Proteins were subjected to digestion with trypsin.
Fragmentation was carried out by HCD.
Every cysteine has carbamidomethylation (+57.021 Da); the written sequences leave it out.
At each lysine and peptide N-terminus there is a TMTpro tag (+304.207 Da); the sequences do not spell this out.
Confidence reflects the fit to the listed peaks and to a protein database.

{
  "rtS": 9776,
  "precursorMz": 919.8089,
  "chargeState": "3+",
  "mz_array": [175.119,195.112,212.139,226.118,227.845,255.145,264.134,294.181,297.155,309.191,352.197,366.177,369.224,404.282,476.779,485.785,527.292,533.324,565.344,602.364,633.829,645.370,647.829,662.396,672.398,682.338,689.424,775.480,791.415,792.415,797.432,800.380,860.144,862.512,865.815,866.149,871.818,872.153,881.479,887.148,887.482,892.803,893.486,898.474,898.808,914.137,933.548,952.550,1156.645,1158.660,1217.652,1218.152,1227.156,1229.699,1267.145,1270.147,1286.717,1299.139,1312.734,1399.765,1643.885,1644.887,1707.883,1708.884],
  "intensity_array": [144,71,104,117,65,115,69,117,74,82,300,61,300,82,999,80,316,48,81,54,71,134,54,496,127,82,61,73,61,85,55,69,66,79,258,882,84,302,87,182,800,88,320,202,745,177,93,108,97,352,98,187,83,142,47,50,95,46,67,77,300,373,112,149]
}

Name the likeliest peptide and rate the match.
VERPPS(+79.97)PFSM(+15.99)APQASLPPVPPR, probability 0.99

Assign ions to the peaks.
y1: 175.119
y3: 369.224
y5: 565.344
y6: 662.396
y7: 775.480
y8: 862.512
y9: 933.548
y11: 1158.660
y12: 1229.699
y16: 1707.883
b1: 404.282
b2: 533.324
b3: 689.424
b8^2: 647.829
b11^2: 800.380
y2-NH3: 255.145
y3-NH3: 352.197
y6-NH3: 645.370
y13-CH4SO: 1312.734
y14-CH4SO: 1399.765
y16-CH4SO: 1643.885
b3-NH3: 672.398
b6-H3PO4: 952.550
b6-H3PO4^2: 476.779
b9-H2O^2: 682.338
precursor-H3PO4^3: 887.148
precursor-CH4SO^3: 898.474
precursor-NH3^3: 914.137
internal PPV: 294.181
internal APQ: 297.155
y16-CH4SO 13C: 1644.887
y16 13C: 1708.884

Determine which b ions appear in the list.
b1, b2, b3, b8 and b11.

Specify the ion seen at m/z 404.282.
m/z 404.282, ion b1, the first residue (V), charge 1+.

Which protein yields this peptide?
E3 ubiquitin-protein ligase CBL (CBL, P22681), residues 478 to 499.